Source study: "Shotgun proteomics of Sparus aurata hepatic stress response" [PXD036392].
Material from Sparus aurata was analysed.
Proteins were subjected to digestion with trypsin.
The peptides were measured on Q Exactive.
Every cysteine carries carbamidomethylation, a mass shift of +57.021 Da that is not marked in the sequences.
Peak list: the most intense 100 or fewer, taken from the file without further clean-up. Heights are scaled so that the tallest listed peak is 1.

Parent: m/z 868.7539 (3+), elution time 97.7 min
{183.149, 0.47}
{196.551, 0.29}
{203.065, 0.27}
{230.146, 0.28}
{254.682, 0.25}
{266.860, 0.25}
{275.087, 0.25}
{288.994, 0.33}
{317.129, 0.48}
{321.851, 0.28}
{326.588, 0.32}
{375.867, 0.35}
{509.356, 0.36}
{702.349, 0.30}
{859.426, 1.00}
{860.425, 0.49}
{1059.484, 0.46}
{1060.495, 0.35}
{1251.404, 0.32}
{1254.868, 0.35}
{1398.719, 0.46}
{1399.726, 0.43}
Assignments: b2 at 203.065, y8 at 859.426, y8 M+1 at 860.425, y13 at 1398.719, y13 M+1 at 1399.726
Candidate peptides:
* SDSDFSPASNVVPITVEPTQNSANK (prob. 60%)